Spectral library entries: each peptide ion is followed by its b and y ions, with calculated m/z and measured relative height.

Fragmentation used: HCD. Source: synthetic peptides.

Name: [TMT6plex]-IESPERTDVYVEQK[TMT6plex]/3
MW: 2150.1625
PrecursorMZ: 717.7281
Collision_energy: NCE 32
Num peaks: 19
343.25 14 b1
376.28 21 y1
471.27 7 b6++
472.30 21 b2
504.33 29 y2
559.33 21 b3
579.30 100 b8++
628.84 7 b9++
633.38 36 y3
683.88 14 y9++
710.37 14 b10++
732.45 21 y4
759.90 7 b11++
785.42 14 b5
824.42 14 b12++
840.44 21 y12++
895.51 21 y5
904.97 14 y13++
994.58 36 y6

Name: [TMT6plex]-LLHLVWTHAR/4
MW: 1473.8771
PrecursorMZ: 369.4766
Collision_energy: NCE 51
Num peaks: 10
175.12 39 y1
192.11 5 y3++
246.16 29 y2
297.20 2 b3++
343.25 100 b1
383.21 9 y3
456.34 55 b2
484.26 7 y4
593.40 7 b3
670.34 2 y5

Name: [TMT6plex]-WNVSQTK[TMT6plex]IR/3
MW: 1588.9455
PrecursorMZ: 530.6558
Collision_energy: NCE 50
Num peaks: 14
175.12 77 y1
288.20 11 y2
323.23 2 y3++
416.25 44 b1
530.29 100 b2
530.84 2 y7++
629.36 22 b3
645.46 3 y3
716.39 12 b4
746.51 6 y4
844.45 6 b5
961.60 14 y6
1060.67 3 y7
1174.71 9 y8

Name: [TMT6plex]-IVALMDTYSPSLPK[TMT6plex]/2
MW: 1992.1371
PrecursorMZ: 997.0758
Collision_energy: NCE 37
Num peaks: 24
343.25 37 b1
376.28 10 y1
442.32 32 b2
473.33 100 y2
513.36 41 b3
586.41 8 y3
626.44 30 b4
673.44 2 y4
757.48 10 b5
770.50 28 y5
857.53 10 y6
872.51 23 b6
973.56 10 b7
1020.59 3 y7
1121.64 5 y8
1136.62 5 b8
1223.65 8 b9
1236.67 3 y9
1367.71 3 y10
1407.74 2 b11
1480.79 1 y11
1520.82 1 b12
1551.83 1 y12
1650.90 1 y13